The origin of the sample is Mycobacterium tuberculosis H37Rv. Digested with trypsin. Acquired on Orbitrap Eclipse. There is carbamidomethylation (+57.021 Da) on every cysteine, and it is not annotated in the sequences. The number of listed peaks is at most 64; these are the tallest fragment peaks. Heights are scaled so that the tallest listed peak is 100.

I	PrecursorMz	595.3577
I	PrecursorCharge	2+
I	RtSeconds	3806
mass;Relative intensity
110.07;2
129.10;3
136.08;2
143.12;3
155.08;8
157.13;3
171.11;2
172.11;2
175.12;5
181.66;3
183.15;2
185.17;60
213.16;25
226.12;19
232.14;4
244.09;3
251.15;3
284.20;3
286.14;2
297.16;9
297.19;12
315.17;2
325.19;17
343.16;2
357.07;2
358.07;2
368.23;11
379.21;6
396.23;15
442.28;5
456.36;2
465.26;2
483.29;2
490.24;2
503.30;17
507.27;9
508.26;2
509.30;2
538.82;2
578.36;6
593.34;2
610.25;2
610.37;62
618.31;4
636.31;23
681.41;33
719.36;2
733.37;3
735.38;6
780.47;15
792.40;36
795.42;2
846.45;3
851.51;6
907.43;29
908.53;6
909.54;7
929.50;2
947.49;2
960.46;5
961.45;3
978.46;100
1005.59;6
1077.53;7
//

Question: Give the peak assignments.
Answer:
y1 +R 175.12
y2 +G 232.14
y4 +PL 442.28
y6 +PA 610.37
y7 +A 681.41
y8 +V 780.47
y9 +A 851.51
y10 +G 908.53
y11 +P 1005.59
y11++ 503.30
y12++ +A 538.82
y6-NH3 593.34
a2 157.13
APG internal 226.12
APGA internal 297.16
PGAV internal 325.19
PGAVA internal 396.23

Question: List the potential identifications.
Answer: LAPGAVAPAPLGR
ID confidence: near certain
Another precursor seems to contribute: LVADGVEQFGR (2+), giving b2 213.16, b3 284.20, y3 379.21, y4 507.27, y5 636.31, y6 735.38, y7 792.40, y8 907.43, y9 978.46, y10 1077.53